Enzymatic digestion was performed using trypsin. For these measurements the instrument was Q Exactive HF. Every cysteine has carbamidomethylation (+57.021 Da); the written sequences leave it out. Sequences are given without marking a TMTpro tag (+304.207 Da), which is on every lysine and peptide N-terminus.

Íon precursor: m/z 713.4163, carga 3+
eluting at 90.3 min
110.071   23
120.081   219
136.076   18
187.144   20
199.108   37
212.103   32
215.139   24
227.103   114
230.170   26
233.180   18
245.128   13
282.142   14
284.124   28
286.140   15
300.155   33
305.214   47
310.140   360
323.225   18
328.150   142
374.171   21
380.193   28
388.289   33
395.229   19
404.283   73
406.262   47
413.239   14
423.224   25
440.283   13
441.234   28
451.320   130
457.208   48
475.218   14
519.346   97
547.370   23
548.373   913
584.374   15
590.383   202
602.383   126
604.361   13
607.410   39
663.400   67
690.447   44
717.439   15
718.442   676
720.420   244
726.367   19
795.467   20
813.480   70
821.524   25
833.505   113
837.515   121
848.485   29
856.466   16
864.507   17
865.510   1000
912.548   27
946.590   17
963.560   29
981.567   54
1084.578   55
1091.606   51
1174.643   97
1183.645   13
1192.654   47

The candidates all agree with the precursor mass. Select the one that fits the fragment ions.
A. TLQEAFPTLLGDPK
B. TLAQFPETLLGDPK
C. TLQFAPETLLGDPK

Answer: B
Number of matched b and y ions: 10 for A, 13 for B and 11 for C.

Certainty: secure, 99%
Peak identities:
- 120.081: F immonium
- 187.144: int. TL-CO
- 199.108: int. PE-CO
- 215.139: int. TL
- 227.103: int. PE
- 245.128: int. FP
- 286.140: int. LGD
- 305.214: cleaved tag
- 310.140: int. PET-H2O
- 328.150: int. PET
- 374.171: int. FPE
- 406.262: b1+
- 441.234: int. PETL
- 451.320: y1+
- 475.218: int. FPET
- 519.346: b2+
- 548.373: y2+
- 590.383: b3+
- 663.400: y3+
- 690.447: a4+
- 718.442: b4+
- 720.420: y4+
- 833.505: y5+
- 837.515: a5+
- 848.485: b5-NH3+
- 865.510: b5+
- 946.590: y6+
- 1091.606: b7+
- 1174.643: b8-H2O+
- 1192.654: b8+